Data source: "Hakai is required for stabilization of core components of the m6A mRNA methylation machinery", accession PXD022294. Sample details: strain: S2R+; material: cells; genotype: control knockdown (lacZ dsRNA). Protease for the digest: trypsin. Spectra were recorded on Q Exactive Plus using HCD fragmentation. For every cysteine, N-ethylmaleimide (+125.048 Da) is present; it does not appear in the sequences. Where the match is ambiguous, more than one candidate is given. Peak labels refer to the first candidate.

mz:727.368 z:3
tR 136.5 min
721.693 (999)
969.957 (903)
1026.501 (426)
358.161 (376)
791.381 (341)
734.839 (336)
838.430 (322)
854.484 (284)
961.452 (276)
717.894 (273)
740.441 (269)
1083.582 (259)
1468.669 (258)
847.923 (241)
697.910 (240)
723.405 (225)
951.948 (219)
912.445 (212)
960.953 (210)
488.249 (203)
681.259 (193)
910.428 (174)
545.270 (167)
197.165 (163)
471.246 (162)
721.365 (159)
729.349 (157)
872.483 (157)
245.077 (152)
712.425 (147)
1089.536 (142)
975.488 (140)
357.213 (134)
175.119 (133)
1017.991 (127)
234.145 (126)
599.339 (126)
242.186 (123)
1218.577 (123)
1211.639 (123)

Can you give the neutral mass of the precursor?
Evaluating 3 × (m/z − 1.00728) gives 2179.082 Da.

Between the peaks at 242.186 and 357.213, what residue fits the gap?
The step is 115.027; aspartate (D) has residue mass 115.027 and matches it.

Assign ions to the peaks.
242.186 is b(2)+; 245.077 is internal DE; 357.213 is b(3)+; 358.161 is internal IDE; 471.246 is internal IDEL; 488.249 is y(8)++; 545.270 is y(9)++; 599.339 is b(5)+; 712.425 is b(6)+; 721.365 is precursor-H2O+++; 721.693 is precursor-NH3+++; 723.405 is y(6)+; 729.349 is b(12)++; 734.839 is y(12)++; 791.381 is y(13)++; 838.430 is y(7)+; 847.923 is y(14)++; 910.428 is b(15)++; 912.445 is y(15)++; 951.948 is b(16)-H2O++; 960.953 is b(16)++; 961.452 is y(16)-NH3++; 969.957 is y(16)++; 975.488 is y(8)+; 1017.991 is y(17)-NH3++; 1026.501 is y(17)++; 1089.536 is y(9)+; 1218.577 is y(10)+; 1468.669 is y(12)+

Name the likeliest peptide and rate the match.
KIDELISYENHDFTNTIK
Conf.: high, 99%

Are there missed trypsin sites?
1 missed: after K1.